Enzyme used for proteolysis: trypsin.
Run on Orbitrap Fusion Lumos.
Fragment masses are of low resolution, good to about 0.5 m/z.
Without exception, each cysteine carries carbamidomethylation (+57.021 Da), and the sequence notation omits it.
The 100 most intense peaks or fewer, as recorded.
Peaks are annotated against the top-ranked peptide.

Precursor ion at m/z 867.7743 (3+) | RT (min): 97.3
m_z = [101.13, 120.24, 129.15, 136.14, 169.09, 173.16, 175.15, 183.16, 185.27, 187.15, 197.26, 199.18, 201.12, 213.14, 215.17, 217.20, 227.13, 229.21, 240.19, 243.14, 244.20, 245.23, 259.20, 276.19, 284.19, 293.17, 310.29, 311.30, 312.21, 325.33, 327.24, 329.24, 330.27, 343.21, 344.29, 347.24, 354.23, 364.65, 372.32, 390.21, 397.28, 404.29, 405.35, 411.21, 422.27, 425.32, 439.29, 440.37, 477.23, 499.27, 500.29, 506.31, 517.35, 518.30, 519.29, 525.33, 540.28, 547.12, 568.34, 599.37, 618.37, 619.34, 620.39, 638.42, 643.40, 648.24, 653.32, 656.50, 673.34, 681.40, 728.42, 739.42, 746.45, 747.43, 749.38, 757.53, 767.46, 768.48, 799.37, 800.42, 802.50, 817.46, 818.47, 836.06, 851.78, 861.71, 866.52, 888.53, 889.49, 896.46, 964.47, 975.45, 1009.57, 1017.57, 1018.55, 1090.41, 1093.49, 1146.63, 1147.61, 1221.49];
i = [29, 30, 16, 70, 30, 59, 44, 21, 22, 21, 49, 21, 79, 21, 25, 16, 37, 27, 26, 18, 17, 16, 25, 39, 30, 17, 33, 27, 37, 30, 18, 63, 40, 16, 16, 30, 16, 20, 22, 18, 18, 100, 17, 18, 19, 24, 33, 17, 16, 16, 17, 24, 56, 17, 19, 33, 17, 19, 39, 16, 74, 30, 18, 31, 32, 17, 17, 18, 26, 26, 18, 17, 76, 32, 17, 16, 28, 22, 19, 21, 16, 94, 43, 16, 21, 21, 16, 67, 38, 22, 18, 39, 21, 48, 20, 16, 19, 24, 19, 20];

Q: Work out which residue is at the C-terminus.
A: R, that is, arginine.

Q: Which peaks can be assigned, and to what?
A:
136.14 → imm Y
173.16 → a2
175.15 → y1
183.16 → b2-18
201.12 → b2
259.20 → y2-17 or y5^2
276.19 → y2
312.21 → b3-17
329.24 → b3
347.24 → y3
404.29 → y4
405.35 → y4 M+1
500.29 → y5-17
517.35 → y5
518.30 → y5 M+1
525.33 → b5
618.37 → y6
619.34 → y6 M+1
638.42 → b6
728.42 → b13^2 or y7-18
739.42 → a7
746.45 → y7
747.43 → y7 M+1
767.46 → b7
800.42 → y8-17
817.46 → y8
818.47 → y8 M+1
888.53 → y9
889.49 → y9 M+1
896.46 → b8
1009.57 → b9
1017.57 → y10
1018.55 → y10 M+1
1146.63 → y11
1147.61 → y11 M+1

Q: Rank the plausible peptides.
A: TVQPVLEELGPEYEEAAQTLGATR, 99%